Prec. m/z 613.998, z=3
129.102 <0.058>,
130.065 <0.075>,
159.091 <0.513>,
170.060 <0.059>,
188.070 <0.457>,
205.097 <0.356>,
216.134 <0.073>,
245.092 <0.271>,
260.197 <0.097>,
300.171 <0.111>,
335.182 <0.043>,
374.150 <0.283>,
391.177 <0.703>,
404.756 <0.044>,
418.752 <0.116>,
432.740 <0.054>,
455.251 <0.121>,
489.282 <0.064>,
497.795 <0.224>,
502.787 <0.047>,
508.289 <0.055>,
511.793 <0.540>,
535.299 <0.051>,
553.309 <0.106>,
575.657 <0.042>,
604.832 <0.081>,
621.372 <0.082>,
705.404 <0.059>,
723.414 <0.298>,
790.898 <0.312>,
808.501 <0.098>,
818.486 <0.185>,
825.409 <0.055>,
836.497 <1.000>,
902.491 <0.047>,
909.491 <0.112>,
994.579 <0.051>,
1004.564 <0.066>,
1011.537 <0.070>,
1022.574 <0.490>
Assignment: DDRLEPVLEEIRDLK
Certainty: 60%
Interpreted peaks: 129.102 = y1-H2O; 260.197 = y2; 508.289 = y8++; 575.657 = y14+++; 790.898 = b13++; 825.409 = b7; 902.491 = y7

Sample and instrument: Species listed for the study: Yarrowia lipolytica and Rhodotorula toruloides. Sample conditions: strain: IFO0880; material: cells; method: label-free data-dependent acquisition, Orbitrap Fusion Lumos. Digestion: trypsin. The spectra were recorded with HCD fragmentation.